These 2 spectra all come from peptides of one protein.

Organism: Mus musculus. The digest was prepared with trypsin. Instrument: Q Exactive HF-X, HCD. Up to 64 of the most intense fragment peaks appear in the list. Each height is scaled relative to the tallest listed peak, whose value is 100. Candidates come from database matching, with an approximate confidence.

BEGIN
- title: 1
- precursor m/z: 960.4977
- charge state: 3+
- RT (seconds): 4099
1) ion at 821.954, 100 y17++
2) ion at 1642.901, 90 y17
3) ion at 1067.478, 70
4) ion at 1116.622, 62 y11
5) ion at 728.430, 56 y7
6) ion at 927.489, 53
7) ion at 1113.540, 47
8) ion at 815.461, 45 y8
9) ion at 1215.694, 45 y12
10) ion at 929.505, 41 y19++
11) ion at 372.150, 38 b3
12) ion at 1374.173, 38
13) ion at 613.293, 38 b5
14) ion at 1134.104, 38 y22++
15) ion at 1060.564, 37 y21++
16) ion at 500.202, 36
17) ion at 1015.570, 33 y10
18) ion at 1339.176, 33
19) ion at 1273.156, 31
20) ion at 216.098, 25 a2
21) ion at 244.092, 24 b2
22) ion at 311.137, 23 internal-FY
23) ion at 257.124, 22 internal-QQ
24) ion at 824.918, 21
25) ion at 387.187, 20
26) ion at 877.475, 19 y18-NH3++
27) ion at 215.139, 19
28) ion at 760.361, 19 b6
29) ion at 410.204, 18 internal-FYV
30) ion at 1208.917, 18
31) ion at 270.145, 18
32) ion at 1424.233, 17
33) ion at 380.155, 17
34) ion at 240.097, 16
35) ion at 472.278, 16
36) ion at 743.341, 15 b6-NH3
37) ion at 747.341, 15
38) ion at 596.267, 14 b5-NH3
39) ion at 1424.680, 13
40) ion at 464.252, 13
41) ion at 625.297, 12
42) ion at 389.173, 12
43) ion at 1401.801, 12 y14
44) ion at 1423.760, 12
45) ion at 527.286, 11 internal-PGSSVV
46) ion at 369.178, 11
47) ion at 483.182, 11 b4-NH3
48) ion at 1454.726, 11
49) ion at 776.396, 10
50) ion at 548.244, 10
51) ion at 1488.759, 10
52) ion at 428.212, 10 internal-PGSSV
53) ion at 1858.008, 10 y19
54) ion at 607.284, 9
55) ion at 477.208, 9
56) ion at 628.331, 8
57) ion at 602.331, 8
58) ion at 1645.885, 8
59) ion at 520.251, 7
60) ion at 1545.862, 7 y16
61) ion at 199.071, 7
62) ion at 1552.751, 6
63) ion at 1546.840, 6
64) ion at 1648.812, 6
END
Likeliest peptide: NEQQLFYVSQPGSSVVTSLSPGEAVKK [0.99]

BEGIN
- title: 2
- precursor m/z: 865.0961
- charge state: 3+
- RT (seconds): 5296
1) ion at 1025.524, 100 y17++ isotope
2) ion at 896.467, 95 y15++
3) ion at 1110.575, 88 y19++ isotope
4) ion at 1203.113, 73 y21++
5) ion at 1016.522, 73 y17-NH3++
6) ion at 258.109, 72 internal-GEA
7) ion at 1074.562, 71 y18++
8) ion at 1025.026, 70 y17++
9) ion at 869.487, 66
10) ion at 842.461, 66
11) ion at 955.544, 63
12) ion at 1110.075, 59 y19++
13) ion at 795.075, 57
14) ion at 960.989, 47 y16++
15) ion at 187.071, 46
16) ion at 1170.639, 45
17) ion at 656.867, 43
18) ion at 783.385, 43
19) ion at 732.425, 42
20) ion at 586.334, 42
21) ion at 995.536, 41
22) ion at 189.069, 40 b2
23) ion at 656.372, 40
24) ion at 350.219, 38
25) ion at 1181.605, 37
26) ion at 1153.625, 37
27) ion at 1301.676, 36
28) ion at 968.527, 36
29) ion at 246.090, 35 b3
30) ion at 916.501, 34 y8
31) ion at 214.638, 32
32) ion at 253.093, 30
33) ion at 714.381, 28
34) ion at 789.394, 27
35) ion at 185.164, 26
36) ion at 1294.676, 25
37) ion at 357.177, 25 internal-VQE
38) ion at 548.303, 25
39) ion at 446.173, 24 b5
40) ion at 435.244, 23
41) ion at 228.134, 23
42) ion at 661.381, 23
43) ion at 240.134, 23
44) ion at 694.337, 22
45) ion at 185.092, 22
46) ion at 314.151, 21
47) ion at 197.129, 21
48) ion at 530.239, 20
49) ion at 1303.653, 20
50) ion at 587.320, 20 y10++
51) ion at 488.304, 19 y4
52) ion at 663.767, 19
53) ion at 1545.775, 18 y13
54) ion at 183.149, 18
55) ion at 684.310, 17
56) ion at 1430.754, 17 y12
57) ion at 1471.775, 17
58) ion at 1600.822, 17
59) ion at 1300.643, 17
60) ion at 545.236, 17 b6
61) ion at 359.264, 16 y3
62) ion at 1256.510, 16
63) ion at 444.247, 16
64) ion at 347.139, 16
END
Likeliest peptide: GMGEAVQEFVDKEEKDAIEELVK [0.99]
Apparently also in the isolation window: VIHDNFGIVEGLMTTVHAITATQK [z=3] - b3 350.219, y5 548.303, y7 732.425, y8 869.487, y11 1170.639, b12 1294.676

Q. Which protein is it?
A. Double-strand break repair protein MRE11 (Mre11, Q61216).

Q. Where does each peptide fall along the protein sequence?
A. NEQQLFYVSQPGSSVVTSLSPGEAVKK (256-282), GMGEAVQEFVDKEEKDAIEELVK (454-476).

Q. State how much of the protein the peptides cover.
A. 7% of the protein: 50 of 706 residues.